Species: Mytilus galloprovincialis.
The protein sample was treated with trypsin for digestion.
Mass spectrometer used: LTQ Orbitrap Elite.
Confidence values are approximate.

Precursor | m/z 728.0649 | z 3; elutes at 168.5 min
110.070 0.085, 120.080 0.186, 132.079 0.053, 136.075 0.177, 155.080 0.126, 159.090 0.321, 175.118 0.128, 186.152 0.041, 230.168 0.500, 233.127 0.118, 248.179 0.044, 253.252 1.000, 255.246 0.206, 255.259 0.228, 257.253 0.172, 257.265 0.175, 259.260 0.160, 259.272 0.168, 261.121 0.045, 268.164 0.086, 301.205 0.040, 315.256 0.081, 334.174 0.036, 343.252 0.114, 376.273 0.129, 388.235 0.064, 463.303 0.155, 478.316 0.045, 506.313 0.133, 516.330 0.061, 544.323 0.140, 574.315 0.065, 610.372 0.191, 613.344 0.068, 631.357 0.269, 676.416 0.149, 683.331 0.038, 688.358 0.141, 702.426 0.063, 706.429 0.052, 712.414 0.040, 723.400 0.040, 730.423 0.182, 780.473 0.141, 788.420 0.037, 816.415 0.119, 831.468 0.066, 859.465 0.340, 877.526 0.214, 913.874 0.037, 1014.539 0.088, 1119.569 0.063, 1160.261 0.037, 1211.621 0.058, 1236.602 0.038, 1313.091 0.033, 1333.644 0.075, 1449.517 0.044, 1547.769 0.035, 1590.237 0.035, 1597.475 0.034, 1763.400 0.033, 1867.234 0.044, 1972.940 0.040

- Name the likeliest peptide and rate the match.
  {"[TMT6plex]-ASGVSVEPYWPGLFSK[TMT6plex]": "almost certain, 99%"}

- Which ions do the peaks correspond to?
  120.08  Imm-F
136.08  Imm-Y
159.09  Imm-W
230.17  intact tag
268.16  int(PGL)
301.21  b1
376.27  y1
388.24  b2
463.30  y2
516.33  a4
544.32  b4
610.37  y3
613.34  b5-H2O
631.36  b5
702.43  a6
706.43  y4-NH3
712.41  b6-H2O
730.42  b6
780.47  y5
831.47  a7
859.47  b7
877.53  y6
1119.57  b9

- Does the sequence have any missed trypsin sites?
  It has none.